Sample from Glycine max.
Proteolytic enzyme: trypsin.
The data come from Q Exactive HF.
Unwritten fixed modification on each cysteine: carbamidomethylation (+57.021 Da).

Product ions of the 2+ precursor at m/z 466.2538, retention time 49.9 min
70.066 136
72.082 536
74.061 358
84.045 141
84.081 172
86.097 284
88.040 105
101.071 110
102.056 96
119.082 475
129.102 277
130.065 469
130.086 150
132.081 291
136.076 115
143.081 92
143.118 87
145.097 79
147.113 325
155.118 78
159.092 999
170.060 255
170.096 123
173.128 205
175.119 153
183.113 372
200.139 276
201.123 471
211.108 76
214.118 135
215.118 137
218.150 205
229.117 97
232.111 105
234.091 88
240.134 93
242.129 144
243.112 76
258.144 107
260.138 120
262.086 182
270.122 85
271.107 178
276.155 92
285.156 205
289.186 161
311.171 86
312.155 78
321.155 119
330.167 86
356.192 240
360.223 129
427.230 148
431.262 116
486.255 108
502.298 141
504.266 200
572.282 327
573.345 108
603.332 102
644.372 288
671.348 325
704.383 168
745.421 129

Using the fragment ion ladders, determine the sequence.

A precursor at m/z 466.2538 with charge 2+ means a neutral mass of 930.493 Da.

The y series is read from the C-terminus and starts from water plus a proton (19.018):
y1 147.113: +128.095 = K
y2 218.150: +71.037 = A
y3 289.186: +71.036 = A
y4 360.223: +71.037 = A
y5 431.262: +71.039 = A
y6 502.298: +71.036 = A
y8 644.372: +142.074 = a mass that would fit A + A
y9 745.421: +101.049 = T
The last y ion falls 186.08 short of MH+, which corresponds to W

That gives WT<142.074>AAAAAK; these steps do not settle the rest.

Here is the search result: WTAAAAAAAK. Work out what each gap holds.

142.074 = AA (calculated 142.074)
Whole peptide: calculated 930.492 Da, measured 930.493.

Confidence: 0.99
Assignments: 147.113 (y1) | 218.150 (y2) | 289.186 (y3) | 360.223 (y4) | 431.262 (y5) | 502.298 (y6) | 644.372 (y8) | 745.421 (y9) | 572.282 (b6) | 129.102 (y1-H2O) | 130.086 (y1-NH3) | 200.139 (y2-H2O) | 201.123 (y2-NH3) | 270.122 (b2-H2O) | 260.138 (a2) | 214.118 (internal AAA) | 285.156 (internal AAAA) | 74.061 (imm. T) | 84.081 (imm. K-NH3) | 159.092 (imm. W)
Probably mixed in: EVTVEVEK/2 at m/z 466.75, with 229.117 (b2) | 276.155 (y2) | 330.167 (b3) | 504.266 (y4) | 603.332 (y5) | 704.383 (y6)